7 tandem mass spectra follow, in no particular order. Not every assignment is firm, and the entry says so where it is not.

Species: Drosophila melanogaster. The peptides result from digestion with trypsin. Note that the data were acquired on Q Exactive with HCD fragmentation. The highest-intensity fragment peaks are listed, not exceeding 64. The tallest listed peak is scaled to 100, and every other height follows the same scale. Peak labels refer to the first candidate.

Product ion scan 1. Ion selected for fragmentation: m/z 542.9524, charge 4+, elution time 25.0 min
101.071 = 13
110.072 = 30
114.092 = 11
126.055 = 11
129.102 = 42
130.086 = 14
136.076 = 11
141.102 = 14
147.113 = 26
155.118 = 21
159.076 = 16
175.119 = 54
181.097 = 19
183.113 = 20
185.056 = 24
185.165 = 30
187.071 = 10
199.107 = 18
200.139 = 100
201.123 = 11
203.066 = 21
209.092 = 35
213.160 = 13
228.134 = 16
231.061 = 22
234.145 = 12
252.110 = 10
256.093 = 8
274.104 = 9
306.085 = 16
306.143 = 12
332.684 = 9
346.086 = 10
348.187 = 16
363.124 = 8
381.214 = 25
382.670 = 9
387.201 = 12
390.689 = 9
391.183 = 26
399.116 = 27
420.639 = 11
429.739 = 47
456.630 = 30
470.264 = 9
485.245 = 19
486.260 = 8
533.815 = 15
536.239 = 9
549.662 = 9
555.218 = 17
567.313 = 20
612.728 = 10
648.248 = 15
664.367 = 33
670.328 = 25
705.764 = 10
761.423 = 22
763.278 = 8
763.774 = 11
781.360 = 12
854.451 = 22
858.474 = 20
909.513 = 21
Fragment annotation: 200.139 [a2], 129.102 [y1-H2O], 110.072 [imm H], 391.183 [y7-NH3++], 147.113 [y1], 670.328 [y6], 485.245 [y4], 348.187 [y3], 228.134 [b2], 648.248 [y12++], 130.086 [y1-NH3], 101.071 [imm Q], 234.145 [y2], 781.360 [y7-NH3], 763.774 [y14++ 13C], 346.086 [internal-DDD], 612.728 [y11++], 705.764 [y13++], 536.239 [y10++], 390.689 [y7-H2O++], 274.104 [internal-SAD], 763.278 [y14++], 256.093 [internal-SAD-H2O]
Peptide candidates:
#1 NIDDDADDADSADQGQHNSK + a calcium ion in place of two protons (+37.947 Da) (site open) (high, 90%)

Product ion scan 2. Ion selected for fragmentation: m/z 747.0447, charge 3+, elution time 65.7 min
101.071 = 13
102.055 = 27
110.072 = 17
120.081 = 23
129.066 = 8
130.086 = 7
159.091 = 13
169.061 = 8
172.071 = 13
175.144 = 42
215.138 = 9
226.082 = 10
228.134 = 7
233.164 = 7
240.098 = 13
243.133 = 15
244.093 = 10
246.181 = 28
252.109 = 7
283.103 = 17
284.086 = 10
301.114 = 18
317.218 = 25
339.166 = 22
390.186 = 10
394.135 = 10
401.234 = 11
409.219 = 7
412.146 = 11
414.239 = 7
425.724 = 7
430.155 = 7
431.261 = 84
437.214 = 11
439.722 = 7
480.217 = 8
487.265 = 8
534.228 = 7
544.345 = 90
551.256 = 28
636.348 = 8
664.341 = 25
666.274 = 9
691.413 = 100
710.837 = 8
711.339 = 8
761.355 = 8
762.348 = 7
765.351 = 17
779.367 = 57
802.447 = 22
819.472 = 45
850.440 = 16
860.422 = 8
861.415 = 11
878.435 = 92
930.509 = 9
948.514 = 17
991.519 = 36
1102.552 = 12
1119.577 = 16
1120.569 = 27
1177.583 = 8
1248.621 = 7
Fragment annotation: 878.435 [b8], 779.367 [b7], 991.519 [b9], 102.055 [imm E], 1119.577 [b10], 850.440 [a8], 101.071 [imm Q], 1102.552 [b10-NH3], 861.415 [b8-NH3], 390.186 [b7++], 480.217 [internal-KALE[Cation:K]], 860.422 [b8-H2O], 761.355 [b7-H2O], 439.722 [b8++], 762.348 [b7-NH3]
Peptide candidates:
#1 VKALEAEVLQLTEDLASSER + a potassium ion in place of a proton (+37.956 Da) (site open) (low, 40%)

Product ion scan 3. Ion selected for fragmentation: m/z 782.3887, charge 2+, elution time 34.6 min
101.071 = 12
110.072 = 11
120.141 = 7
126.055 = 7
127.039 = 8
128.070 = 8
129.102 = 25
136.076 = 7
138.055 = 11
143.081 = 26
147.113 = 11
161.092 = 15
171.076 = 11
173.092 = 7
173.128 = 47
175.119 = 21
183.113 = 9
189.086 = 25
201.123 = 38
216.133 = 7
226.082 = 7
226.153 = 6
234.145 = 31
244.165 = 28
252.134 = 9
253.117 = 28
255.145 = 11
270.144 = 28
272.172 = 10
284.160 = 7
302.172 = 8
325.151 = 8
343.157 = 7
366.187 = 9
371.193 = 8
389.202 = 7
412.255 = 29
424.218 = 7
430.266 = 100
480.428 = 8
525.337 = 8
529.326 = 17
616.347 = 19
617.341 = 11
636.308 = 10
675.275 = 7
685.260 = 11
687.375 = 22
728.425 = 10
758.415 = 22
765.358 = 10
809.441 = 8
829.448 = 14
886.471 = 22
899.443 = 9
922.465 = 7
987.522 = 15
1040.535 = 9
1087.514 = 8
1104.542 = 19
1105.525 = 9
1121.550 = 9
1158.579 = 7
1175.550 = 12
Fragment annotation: 430.266 [y4], 234.145 [y2], 412.255 [y4-H2O], 270.144 [b3-H2O], 129.102 [y1-H2O], 189.086 [b2], 1104.542 [y10], 529.326 [y5], 161.092 [a2], 1175.550 [y11], 101.071 [imm Q], 147.113 [y1], 171.076 [b2-H2O], 728.425 [y7], 1040.535 [y10-CH4SO], 371.193 [b4-H2O], 1087.514 [y10-NH3], 284.160 [internal-PVS], 216.133 [y2-H2O], 389.202 [b4]
Peptide candidates:
#1 TSVTANN[Deamidated]M[Oxidation]AQVPVSK (low, 50%)
#2 TSVTAN[Deamidated]NM[Oxidation]AQVPVSK (low, 45%)

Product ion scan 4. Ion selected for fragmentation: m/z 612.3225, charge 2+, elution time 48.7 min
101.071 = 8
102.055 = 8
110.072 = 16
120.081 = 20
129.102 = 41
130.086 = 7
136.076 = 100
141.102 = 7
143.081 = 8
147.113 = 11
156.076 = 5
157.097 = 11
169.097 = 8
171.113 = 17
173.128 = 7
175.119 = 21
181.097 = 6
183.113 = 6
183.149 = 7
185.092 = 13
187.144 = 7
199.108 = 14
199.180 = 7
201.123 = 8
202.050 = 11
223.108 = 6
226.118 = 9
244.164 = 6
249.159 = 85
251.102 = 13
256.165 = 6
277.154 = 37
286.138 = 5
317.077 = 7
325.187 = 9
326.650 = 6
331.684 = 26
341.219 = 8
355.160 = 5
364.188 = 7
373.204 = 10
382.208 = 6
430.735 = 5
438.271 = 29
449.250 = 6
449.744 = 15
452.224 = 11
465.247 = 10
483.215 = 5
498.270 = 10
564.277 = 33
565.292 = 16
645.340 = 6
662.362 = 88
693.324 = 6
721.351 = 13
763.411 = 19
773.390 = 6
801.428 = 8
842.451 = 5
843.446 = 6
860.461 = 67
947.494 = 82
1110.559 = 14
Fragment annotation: 136.076 [imm Y], 662.362 [y5], 249.159 [a2], 947.494 [y8], 860.461 [y7], 277.154 [b2], 331.684 [y5++], 175.119 [y1], 763.411 [y6], 171.113 [internal-PT-CO], 199.108 [internal-PT], 1110.559 [y9], 251.102 [internal-YS], 185.092 [internal-SP], 452.224 [y3], 157.097 [internal-SP-CO], 373.204 [y6-H2O++], 465.247 [y8-H2O++], 325.187 [internal-PIN], 364.188 [b3], 181.097 [internal-PT-H2O], 382.208 [y6++], 645.340 [y5-NH3], 223.108 [internal-YS-CO], 430.735 [y7++], 286.138 [internal-SPT], 842.451 [y7-H2O]
Peptide candidates:
#1 IYSPTPINYR (very high, 99%)

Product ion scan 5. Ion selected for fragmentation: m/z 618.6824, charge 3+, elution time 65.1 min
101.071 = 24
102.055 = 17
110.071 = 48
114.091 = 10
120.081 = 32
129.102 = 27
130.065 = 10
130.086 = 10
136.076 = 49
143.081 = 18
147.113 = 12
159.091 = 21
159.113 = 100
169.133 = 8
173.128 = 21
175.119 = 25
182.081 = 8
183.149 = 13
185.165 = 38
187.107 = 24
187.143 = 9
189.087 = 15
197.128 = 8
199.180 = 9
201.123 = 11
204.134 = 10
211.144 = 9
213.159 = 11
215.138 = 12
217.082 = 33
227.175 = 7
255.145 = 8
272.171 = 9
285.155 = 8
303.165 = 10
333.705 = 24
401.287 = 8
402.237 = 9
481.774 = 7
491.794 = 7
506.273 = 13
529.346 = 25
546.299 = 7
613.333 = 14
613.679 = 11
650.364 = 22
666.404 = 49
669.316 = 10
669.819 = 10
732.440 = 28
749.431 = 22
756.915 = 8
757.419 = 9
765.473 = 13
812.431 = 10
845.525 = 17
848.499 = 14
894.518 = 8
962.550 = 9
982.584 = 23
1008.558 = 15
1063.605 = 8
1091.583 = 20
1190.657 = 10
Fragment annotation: 136.076 [imm Y], 110.071 [imm H], 185.165 [a2], 732.440 [y6], 175.119 [y1], 101.071 [imm Q], 982.584 [y8], 845.525 [y7], 102.055 [imm E], 506.273 [y4], 213.159 [b2], 812.431 [y14-NH3++], 757.419 [y13++ 13C], 272.171 [y2], 756.915 [y13++], 255.145 [y2-NH3], 491.794 [y8++]
Peptide candidates:
#1 VLQSENSIHILIAYPR as its M+1 isotope (very high, 99%)

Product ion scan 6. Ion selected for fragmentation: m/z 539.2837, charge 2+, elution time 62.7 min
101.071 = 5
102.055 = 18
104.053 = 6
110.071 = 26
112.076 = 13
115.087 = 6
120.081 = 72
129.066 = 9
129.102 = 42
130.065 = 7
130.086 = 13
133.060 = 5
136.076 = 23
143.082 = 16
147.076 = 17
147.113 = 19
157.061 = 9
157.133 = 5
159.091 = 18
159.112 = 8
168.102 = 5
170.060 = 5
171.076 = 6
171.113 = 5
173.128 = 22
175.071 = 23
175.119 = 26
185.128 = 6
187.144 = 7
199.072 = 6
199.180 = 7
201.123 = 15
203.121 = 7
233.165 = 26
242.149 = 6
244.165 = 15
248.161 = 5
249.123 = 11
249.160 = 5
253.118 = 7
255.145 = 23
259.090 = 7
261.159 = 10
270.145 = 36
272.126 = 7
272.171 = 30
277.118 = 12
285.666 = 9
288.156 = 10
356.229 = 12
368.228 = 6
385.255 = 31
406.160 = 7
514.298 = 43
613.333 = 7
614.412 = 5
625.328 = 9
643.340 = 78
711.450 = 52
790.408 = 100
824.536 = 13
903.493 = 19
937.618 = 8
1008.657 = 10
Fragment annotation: 790.408 [y6], 643.340 [y5], 120.081 [imm F], 514.298 [y4], 270.145 [b3-H2O], 385.255 [y3], 272.171 [y2], 233.165 [internal-LF-CO], 175.119 [y1], 175.071 [b2], 255.145 [y2-NH3], 173.128 [internal-SL-CO], 903.493 [y7], 102.055 [imm E], 147.076 [a2], 201.123 [internal-SL], 277.118 [internal-FE], 249.123 [internal-FE-CO], 261.159 [internal-LF], 288.156 [b3], 157.061 [b2-H2O], 625.328 [y5-H2O], 259.090 [internal-EE], 406.160 [internal-FEE], 368.228 [y3-NH3]
Peptide candidates:
#1 SSLFEELPR (very high, 99%)

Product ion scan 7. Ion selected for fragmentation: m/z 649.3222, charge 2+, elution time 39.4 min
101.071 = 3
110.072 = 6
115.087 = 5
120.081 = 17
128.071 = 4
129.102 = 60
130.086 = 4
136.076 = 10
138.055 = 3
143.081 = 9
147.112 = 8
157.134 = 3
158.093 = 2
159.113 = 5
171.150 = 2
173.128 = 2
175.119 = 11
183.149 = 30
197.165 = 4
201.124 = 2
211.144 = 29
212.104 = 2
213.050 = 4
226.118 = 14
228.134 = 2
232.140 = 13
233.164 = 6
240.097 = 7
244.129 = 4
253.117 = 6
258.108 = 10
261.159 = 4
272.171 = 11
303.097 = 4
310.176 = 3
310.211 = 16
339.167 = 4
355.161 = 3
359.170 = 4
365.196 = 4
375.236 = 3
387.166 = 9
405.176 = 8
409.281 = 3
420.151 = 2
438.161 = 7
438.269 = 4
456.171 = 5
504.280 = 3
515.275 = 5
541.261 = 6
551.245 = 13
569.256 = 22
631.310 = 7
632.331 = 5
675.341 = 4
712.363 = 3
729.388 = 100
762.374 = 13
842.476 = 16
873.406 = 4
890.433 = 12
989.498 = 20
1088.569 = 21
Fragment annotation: 729.388 [y6], 569.256 [b5], 842.476 [y7], 551.245 [b5-H2O], 175.119 [y1], 438.161 [b4-H2O], 541.261 [a5], 632.331 [y5], 456.171 [b4], 213.050 [b2], 365.196 [y6++], 504.280 [y4], 375.236 [y3], 355.161 [internal-PQE], 712.363 [y6-NH3], 101.071 [imm Q], 158.093 [y1-NH3]
Peptide candidates:
#1 DN[Ammonia-loss]DKLPQEVTR (moderate, 70%)